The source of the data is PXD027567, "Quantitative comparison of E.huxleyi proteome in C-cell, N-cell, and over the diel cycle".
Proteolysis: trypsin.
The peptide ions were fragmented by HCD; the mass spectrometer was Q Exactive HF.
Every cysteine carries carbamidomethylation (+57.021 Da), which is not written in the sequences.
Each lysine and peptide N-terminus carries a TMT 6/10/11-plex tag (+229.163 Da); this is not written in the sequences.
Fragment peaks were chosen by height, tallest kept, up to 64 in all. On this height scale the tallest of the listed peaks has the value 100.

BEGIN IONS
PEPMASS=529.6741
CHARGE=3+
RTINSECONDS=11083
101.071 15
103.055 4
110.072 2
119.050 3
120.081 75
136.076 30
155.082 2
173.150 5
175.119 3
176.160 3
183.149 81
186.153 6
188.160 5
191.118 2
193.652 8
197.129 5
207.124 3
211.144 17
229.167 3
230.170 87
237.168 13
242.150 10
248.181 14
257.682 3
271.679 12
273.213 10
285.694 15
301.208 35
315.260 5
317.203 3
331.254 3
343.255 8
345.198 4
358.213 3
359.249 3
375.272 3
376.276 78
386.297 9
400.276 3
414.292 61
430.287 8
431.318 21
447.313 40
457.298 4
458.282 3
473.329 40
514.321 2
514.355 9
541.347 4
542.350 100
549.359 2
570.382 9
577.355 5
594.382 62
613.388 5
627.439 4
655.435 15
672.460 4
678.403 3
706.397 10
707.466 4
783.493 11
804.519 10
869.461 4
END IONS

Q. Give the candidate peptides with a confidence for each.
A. AIQLQPIFAK (confidence 99%)

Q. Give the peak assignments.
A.
ion	m/z
imm. Q	101.07
imm. F	120.08
internal-PI-CO	183.15
internal-PI	211.14
whole tag	230.17
internal-IQ	242.15
a1	273.21
b1	301.21
internal-PIF	358.21
y1-NH3	359.25
y1	376.28
a2	386.30
b2	414.29
y2-NH3	430.29
y2	447.31
y6-NH3++	458.28
a3	514.36
b3	542.35
y3-NH3	577.36
y3	594.38
a4	627.44
b4	655.44
y4	707.47
b5	783.49
y5	804.52

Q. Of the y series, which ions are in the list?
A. y1, y2, y3, y4 and y5.